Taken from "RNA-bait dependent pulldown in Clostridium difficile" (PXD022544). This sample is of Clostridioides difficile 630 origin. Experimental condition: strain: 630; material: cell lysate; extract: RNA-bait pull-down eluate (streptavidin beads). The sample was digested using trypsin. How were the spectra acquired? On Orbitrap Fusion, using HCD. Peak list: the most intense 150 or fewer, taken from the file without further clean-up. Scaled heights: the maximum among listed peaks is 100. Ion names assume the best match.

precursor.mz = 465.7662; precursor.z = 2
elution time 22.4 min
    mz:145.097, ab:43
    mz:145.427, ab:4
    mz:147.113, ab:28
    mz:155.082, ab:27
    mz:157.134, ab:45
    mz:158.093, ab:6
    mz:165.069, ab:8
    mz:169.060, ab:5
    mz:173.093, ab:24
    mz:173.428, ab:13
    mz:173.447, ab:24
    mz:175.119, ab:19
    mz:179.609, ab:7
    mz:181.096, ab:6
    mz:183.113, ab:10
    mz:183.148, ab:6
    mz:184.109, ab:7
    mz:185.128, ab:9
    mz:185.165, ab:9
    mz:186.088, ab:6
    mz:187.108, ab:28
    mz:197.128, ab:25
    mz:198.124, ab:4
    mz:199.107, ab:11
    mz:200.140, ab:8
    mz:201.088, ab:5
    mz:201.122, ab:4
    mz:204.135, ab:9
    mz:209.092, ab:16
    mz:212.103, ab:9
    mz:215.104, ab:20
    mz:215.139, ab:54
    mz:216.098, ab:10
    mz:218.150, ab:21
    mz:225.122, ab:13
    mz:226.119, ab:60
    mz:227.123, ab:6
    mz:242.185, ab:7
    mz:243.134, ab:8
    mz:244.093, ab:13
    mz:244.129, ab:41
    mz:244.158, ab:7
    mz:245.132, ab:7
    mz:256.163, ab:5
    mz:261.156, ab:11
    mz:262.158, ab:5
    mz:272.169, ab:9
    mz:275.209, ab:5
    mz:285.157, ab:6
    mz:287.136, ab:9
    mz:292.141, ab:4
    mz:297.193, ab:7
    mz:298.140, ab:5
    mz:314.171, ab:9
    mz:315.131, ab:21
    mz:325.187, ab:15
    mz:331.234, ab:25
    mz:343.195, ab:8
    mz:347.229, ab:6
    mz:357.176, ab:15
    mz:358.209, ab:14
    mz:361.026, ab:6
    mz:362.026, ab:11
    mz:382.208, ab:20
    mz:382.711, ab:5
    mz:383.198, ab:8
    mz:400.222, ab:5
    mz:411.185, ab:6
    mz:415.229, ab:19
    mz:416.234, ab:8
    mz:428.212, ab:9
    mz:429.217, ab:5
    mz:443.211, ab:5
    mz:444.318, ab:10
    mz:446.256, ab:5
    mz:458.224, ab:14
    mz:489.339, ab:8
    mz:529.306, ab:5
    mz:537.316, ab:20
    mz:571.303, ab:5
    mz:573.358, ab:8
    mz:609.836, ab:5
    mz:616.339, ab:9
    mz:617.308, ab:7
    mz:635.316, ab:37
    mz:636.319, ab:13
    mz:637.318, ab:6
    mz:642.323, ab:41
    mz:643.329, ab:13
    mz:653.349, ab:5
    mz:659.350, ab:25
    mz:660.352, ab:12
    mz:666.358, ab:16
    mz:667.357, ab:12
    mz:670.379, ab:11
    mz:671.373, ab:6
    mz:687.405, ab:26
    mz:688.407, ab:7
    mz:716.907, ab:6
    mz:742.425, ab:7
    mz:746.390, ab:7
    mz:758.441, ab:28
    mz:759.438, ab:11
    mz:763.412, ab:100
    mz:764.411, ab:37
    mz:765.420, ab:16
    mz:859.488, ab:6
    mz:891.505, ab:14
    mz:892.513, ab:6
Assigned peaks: 147.113 y1 +K | 218.150 y2 +A | 331.234 y3 +L | 444.318 y4 +I | 573.358 y5 +E | 687.405 y6 +N | 758.441 y7 +A | 859.488 y8 +T | 173.093 b2 +AT | 244.129 b3 +A | 200.140 y2-18 | 201.122 y2-17 | 670.379 y6-17 | 155.082 b2-18 | 226.119 b3-18 | 145.097 a2 | 287.136 int. TAN | 315.131 int. ANE | 357.176 int. NEI | 428.212 int. ANEI | 227.123 b3-18+i | 245.132 b3+i | 429.217 int. ANEI+i | 688.407 y6+i | 759.438 y7+i
Candidate sequences:
  ATANEILAK, 99%
PTMs: none; Elemental formula: C40H71N11O14; Theoretical neutral mass: 929.5182 Da; Precursor error: -0.4 ppm; Explained intensity: 30%; Backbone bonds with an ion: 8 of 8; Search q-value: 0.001; Protein: Small ribosomal subunit protein uS13 (rpsM, Q18CI0); Residues: 28-36; Observed mass: 929.518 Da
Likely co-fragmented peptide: ALDKVDVLDKPEAYRK [z=4] - 185.128 b2 | 537.316 y4 | 666.358 y5 | 763.412 y6 | 891.505 y7